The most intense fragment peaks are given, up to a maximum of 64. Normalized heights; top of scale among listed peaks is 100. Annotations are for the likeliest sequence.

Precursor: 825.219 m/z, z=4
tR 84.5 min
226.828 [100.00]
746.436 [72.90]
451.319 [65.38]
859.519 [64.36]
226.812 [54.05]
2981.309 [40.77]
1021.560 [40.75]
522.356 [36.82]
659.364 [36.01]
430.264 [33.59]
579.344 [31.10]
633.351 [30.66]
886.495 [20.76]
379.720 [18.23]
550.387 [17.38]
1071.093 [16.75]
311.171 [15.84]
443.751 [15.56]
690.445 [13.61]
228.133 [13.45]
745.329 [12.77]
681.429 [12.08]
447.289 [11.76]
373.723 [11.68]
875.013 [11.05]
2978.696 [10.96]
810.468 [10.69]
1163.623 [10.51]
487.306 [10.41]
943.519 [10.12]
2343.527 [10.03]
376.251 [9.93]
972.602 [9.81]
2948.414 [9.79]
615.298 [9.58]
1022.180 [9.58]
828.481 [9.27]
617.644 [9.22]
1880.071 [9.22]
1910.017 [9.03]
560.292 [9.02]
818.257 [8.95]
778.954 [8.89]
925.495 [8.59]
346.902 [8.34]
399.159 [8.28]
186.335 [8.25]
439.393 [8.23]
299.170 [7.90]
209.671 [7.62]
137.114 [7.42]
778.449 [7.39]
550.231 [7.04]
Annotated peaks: y1 +K(+304.21) (451.319), y2 +V (550.387), y3 +M (681.429), y4 +E (810.468), y5 +D (925.495), y8^2 +K(+304.21)QA (778.954), y9^2 +V (828.481), y11^2 +DD (943.519), y13^2 +GV (1021.560), y14^2 +V (1071.093), y16^2 +NA (1163.623), b1 +(+304.21)-A (376.251), b4 +EGA (633.351), b5 +L (746.436), b6 +L (859.519), b7 +I (972.602), int(AVG) (228.133), int(INA) (299.170)
First choice: (+304.21)-AEGALLINAVGVDDVK(+304.21)QADEMVK(+304.21), 0.99
Molecular formula: C126[13C]21H248N30[15N]6O45S; Calculated monoisotopic mass: 3296.8472 Da; Cleavages seen: 15 of 22; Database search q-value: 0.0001; Order taken from the database: E2-A4, N8-A9, G11-V12, K16-A18

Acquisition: The proteins had been digested by trypsin. The mass spectrometer was Orbitrap Fusion Lumos.